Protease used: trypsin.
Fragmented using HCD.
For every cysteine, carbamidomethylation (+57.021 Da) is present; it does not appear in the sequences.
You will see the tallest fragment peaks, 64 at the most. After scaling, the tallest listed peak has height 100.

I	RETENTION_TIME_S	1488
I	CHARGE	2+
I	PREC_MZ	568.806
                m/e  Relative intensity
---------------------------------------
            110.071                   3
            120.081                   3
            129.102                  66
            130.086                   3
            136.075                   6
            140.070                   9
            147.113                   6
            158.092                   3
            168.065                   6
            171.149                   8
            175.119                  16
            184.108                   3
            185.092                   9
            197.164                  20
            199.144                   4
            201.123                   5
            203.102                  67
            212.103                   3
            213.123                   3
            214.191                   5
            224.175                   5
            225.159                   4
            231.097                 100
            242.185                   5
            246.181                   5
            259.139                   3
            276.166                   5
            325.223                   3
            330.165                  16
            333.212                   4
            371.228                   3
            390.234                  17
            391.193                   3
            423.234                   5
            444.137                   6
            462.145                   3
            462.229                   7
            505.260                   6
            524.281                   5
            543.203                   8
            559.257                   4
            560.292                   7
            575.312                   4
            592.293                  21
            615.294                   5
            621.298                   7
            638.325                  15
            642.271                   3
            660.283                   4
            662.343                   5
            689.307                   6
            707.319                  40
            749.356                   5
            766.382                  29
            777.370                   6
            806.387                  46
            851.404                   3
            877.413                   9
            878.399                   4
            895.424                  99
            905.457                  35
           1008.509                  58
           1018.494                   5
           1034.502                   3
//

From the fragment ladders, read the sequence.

The neutral mass is 1135.597 Da for the 2+ precursor at m/z 568.806.

y series, read from the C-terminus, beginning at water plus a proton (19.018):
y1 175.119: +156.101 = R
y2 276.166: +101.047 = T
y3 423.234: +147.068 = F
y4 524.281: +101.047 = T
y5 638.325: +114.044 = N
y6 766.382: +128.057 = Q
y7 895.424: +129.042 = tentatively E
y8 1008.509: +113.085 = L/I
Interval from the last y ion to the full peptide (MH+): 128.10 = K

b-ion series, N-terminus onward, starting at 1.007 (a proton):
b2 242.185: +241.178 = maybe K + L/I; order not shown
b3 371.228: +129.043 = tentatively E

Combined: KL[gap 129.043]QNTFTR. These steps give only the mass of each gap. Each L may be isoleucine.

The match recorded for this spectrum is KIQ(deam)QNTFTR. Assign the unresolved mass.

Q(deam) accounts for the 129.043 gap (calc. 129.043).
Whole peptide: calculated 1135.599 Da, measured 1135.597.

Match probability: 0.99
Explained peaks: 120.081 [immonium F], 158.092 [y1-17], 175.119 [y1], 214.191 [a2], 224.175 [b2-18], 225.159 [b2-17], 242.185 [b2], 259.139 [y2-17], 276.166 [y2], 371.228 [b3], 423.234 [y3], 524.281 [y4], 560.292 [prec-17^2], 621.298 [y5-17], 638.325 [y5], 749.356 [y6-17], 766.382 [y6], 877.413 [y7-18], 878.399 [y7-17], 895.424 [y7], 1008.509 [y8]